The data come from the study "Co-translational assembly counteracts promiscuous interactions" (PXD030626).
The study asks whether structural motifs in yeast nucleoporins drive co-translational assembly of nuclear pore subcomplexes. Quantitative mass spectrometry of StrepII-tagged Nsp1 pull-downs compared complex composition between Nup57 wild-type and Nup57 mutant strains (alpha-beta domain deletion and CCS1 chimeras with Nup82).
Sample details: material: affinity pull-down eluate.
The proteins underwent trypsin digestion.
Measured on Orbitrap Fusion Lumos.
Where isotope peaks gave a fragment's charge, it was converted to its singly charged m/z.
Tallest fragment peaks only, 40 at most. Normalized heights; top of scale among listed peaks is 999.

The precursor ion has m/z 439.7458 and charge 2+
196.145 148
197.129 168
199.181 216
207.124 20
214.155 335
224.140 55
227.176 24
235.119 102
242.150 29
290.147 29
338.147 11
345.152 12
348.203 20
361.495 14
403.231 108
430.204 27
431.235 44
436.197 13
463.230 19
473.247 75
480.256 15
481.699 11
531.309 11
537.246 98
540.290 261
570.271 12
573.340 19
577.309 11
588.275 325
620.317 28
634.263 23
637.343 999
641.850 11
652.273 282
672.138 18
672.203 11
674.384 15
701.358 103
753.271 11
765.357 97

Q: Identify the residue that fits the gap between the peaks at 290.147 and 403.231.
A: That is a gap of 113.084, so it matches leucine or isoleucine (L/I) (residue mass 113.084).

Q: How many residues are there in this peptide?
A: It contains 7 residues.

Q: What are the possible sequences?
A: QIPHIDR
Estimated confidence: probable

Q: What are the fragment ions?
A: y2 = 290.147, y3 = 403.231, y4 = 540.290, y5 = 637.343, b2 = 242.150, y5-NH3 = 620.317, b2-H2O = 224.140, a2 = 214.155, prec-NH3²⁺ = 431.235, internal-PH-CO = 207.124, internal-PH = 235.119, internal-IPH = 348.203, internal-PHID = 463.230

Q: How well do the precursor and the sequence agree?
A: That is an error of +0.1 ppm, since the calculated m/z is 439.7458.

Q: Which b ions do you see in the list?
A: b2.